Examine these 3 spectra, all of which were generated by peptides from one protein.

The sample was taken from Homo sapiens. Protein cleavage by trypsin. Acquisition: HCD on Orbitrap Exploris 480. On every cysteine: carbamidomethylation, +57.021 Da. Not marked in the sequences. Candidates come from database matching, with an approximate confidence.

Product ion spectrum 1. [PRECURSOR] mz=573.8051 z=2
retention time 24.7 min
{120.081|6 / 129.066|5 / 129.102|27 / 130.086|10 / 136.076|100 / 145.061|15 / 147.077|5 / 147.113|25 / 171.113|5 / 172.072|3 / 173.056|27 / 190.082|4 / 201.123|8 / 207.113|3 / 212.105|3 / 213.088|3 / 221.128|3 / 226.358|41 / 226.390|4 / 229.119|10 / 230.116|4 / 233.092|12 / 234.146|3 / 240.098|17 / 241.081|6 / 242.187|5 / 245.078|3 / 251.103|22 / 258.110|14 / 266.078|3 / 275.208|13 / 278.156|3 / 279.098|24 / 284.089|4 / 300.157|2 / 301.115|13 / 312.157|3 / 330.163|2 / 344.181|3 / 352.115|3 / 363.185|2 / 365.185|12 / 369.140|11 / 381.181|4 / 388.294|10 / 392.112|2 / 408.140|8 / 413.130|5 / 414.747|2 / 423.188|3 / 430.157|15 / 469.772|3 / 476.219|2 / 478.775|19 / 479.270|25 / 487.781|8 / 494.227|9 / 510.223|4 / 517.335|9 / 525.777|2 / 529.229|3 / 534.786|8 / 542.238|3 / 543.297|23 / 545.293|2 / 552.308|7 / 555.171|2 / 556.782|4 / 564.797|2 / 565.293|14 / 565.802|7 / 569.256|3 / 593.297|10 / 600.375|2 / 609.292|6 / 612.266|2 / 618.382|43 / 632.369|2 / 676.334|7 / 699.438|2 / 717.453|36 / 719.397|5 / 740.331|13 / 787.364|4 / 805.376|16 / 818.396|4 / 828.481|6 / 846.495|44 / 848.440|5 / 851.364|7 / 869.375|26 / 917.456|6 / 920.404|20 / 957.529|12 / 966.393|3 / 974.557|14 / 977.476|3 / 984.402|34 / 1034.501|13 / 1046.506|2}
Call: (+43.01)-EQEVTELKK
ID confidence: good
Peak labels: 129.10 = y1-H2O | 130.09 = y1-NH3 | 145.06 = a1 | 147.11 = y1 | 173.06 = b1 | 275.21 = y2 | 284.09 = b2-NH3 | 301.12 = b2 | 344.18 = TEL internal | 388.29 = y3 | 413.13 = b3-NH3 | 414.75 = y7-H2O++ | 430.16 = b3 | 478.78 = y8-H2O++ | 479.27 = y8-NH3++ | 487.78 = y8++ | 517.34 = y4 | 529.23 = b4 | 564.80 = p-H2O++ | 565.29 = p-NH3++ | 600.38 = y5-H2O | 612.27 = b5-H2O | 618.38 = y5 | 699.44 = y6-H2O | 717.45 = y6 | 828.48 = y7-H2O | 846.50 = y7 | 957.53 = y8-NH3 | 974.56 = y8

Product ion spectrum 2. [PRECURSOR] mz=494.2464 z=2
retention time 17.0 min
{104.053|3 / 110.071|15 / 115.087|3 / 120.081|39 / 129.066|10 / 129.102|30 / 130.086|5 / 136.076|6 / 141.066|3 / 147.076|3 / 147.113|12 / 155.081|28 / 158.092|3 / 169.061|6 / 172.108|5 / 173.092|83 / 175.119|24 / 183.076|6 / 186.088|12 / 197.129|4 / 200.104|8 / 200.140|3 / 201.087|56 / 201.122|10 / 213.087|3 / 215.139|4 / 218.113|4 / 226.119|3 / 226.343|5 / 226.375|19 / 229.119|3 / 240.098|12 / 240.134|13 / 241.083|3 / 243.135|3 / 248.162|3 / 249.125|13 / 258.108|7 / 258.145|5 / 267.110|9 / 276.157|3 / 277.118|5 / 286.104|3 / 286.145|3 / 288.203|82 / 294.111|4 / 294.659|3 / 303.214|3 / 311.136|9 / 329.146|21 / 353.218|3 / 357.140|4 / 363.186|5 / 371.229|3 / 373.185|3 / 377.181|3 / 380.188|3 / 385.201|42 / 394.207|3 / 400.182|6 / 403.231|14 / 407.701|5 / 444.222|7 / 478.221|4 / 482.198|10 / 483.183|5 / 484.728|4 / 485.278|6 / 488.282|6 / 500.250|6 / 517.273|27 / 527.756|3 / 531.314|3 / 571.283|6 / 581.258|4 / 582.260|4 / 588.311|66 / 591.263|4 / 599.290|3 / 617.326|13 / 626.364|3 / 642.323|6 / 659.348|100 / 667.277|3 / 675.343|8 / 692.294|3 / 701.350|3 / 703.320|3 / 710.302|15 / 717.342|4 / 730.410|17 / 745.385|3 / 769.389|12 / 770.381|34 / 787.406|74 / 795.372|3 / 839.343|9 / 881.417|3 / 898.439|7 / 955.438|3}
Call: AEQAANDLR
ID confidence: firm
Peak labels: 158.09 = y1-NH3 | 172.11 = QA-CO internal | 173.09 = a2 | 175.12 = y1 | 183.08 = b2-H2O | 186.09 = AN internal | 200.10 = QA internal | 201.09 = b2 | 201.12 = DL-CO internal | 229.12 = DL internal | 240.10 = EQ-H2O internal | 258.11 = EQ internal | 286.15 = y5-NH3++ | 288.20 = y2 | 294.66 = y5++ | 311.14 = b3-H2O | 329.15 = b3 | 385.20 = y7-H2O++ | 394.21 = y7++ | 400.18 = b4 | 403.23 = y3 | 500.25 = y4-NH3 | 517.27 = y4 | 571.28 = y5-NH3 | 588.31 = y5 | 642.32 = y6-NH3 | 659.35 = y6 | 769.39 = y7-H2O | 770.38 = y7-NH3 | 787.41 = y7 | 898.44 = y8-H2O

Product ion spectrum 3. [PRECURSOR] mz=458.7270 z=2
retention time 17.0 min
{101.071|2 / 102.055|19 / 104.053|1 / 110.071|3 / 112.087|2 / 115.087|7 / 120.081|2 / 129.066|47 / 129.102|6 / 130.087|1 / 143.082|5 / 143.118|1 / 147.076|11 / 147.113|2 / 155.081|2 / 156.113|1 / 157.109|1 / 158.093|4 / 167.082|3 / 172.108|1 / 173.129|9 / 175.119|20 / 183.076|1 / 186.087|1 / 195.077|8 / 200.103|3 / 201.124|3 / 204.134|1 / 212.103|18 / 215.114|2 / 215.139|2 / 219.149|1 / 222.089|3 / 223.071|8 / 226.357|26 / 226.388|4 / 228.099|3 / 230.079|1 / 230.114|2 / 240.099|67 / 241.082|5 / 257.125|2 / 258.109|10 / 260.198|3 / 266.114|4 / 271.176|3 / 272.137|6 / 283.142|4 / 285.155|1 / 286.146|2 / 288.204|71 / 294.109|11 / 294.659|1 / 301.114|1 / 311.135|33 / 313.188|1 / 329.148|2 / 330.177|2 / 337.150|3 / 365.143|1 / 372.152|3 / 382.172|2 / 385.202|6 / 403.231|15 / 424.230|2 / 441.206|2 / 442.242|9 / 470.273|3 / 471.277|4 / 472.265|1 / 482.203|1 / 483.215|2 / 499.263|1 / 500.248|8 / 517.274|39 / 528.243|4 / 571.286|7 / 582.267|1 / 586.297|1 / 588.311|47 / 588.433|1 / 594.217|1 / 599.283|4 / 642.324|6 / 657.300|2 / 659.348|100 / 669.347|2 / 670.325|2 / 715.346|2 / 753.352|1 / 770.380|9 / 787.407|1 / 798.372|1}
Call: EQAANDLR
ID confidence: firm
Peak labels: 101.07 = Imm-Q | 102.06 = a1 | 112.09 = Imm-R-NH3 | 115.09 = AA-CO internal | 143.08 = AA internal | 157.11 = y1-H2O | 158.09 = y1-NH3 | 172.11 = QA-CO internal | 175.12 = y1 | 186.09 = AN internal | 200.10 = QA internal | 230.08 = ND internal | 230.11 = a2 | 240.10 = b2-H2O | 241.08 = b2-NH3 | 257.13 = AAN internal | 258.11 = b2 | 271.18 = y2-NH3 | 286.15 = y5-NH3++ | 288.20 = y2 | 294.66 = y5++ | 301.11 = AND internal | 311.14 = b3-H2O | 329.15 = b3 | 330.18 = y6++ | 372.15 = AAND internal | 382.17 = b4-H2O | 385.20 = y7-H2O++ | 403.23 = y3 | 499.26 = y4-H2O | 500.25 = y4-NH3 | 517.27 = y4 | 571.29 = y5-NH3 | 588.31 = y5 | 642.32 = y6-NH3 | 659.35 = y6 | 770.38 = y7-NH3 | 787.41 = y7

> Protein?
Myosin-14 (MYH14, Q7Z406).